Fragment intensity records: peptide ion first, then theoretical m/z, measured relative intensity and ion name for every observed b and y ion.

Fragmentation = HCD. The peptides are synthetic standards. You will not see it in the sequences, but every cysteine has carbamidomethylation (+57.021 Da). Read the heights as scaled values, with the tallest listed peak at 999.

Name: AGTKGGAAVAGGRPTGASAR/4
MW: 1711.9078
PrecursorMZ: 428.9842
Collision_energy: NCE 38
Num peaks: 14
129.066 75 b2
175.119 227 y1
330.177 72 y7^2+
436.738 108 y9^2+
461.247 81 y5
465.249 713 y10^2+
500.768 999 y11^2+
543.289 162 b7
550.302 122 y12^2+
562.294 65 y6
614.326 240 b8
659.347 396 y7
678.361 44 y16^2+
713.394 56 b9

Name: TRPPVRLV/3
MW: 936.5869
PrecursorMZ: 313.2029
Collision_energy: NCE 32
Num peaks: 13
118.086 71 y1
231.170 76 y2
258.156 842 b2
292.200 104 y5^2+
340.726 65 y6^2+
354.219 205 b6^2+
355.209 741 b3
387.271 999 y3
418.777 166 y7^2+
486.340 577 y4
551.330 46 b5
583.393 800 y5
680.445 113 y6

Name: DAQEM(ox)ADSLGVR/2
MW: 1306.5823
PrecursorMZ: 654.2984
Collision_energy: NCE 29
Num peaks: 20
175.119 261 y1
187.071 396 b2
274.187 63 y2
315.130 301 b3
331.209 469 y3
432.716 68 y8^2+
444.173 203 b4
444.293 179 y4
497.237 32 y9^2+
531.325 661 y5
561.266 106 y10^2+
591.208 81 b5
596.785 20 y11^2+
646.352 629 y6
662.245 28 b6
717.389 999 y7
777.272 10 b7
864.424 693 y8
993.467 879 y9
1121.526 76 y10

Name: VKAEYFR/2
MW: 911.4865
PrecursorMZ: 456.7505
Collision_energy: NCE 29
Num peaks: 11
175.119 46 y1
228.171 116 b2
299.208 27 b3
322.187 15 y2
343.169 6 y5^2+
407.216 455 y6^2+
428.250 11 b4
485.251 80 y3
614.293 135 y4
685.330 999 y5
813.425 65 y6

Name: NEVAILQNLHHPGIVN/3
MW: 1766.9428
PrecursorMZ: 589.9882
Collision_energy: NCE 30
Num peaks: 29
133.061 310 y1
232.129 164 y2
244.093 999 b2
343.161 408 b3
345.213 7 y3
414.198 109 b4
499.287 392 y5
500.770 17 y9^2+
527.282 37 b5
564.799 84 y10^2+
621.341 446 y11^2+
636.346 125 y6
640.366 15 b6
677.883 295 y12^2+
683.865 6 b12^2+
712.376 45 b13^2+
713.402 804 y13^2+
762.936 584 y14^2+
768.425 16 b7
768.918 58 b14^2+
773.405 178 y7
818.452 31 b15^2+
827.457 41 y15^2+
882.468 7 b8
886.489 67 y8
1000.532 149 y9
1128.591 83 y10
1241.675 81 y11
1269.670 7 b11

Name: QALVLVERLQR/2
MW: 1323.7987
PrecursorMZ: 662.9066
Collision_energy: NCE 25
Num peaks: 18
175.119 999 y1
200.103 182 b2
303.178 79 y2
313.187 474 b3
412.255 290 b4
416.262 177 y3
457.283 98 y7^2+
525.340 117 b5
563.359 87 y9^2+
572.363 937 y4
624.408 93 b6
701.405 84 y5
753.451 386 b7
800.474 164 y6
909.552 97 b8
913.558 215 y7
1012.626 95 y8
1150.694 930 b10

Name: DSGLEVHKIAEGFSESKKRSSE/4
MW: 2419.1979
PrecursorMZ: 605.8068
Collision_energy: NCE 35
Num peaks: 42
148.060 245 y1
203.066 696 b2
235.092 25 y2
260.088 225 b3
303.664 23 y5^2+
322.124 7 y3
367.711 77 y6^2+
373.172 80 b4
411.227 450 y7^2+
433.722 12 b8^2+
475.749 65 y8^2+
478.226 161 y4
490.264 45 b9^2+
502.214 44 b5
518.930 15 y14^3+
519.265 253 y9^2+
525.783 15 b10^2+
561.628 85 y15^3+
590.304 30 b11^2+
592.799 144 y10^2+
606.321 518 y5
607.315 707 y16^3+
621.310 400 y11^2+
640.338 296 y17^3+
648.334 20 b18^3+
683.352 403 y18^3+
685.831 255 y12^2+
700.367 11 b19^3+
721.046 200 y19^3+
721.350 750 y13^2+
738.342 17 b7
740.054 999 y20^3+
769.064 133 y21^3+
777.892 482 y14^2+
821.448 177 y7
841.939 380 y15^2+
866.437 30 b8
910.469 223 y16^2+
950.490 75 y8
960.003 52 y17^2+
1024.524 35 y18^2+
1037.522 111 y9

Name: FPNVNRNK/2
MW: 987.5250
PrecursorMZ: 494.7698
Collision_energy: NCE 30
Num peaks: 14
147.113 17 y1
245.128 59 b2
261.156 8 y2
359.171 29 b3
364.696 3 b6^2+
372.709 86 y6^2+
417.257 14 y3
421.236 999 y7^2+
458.240 16 b4
531.300 110 y4
630.368 106 y5
728.384 26 b6
744.411 303 y6
841.464 87 y7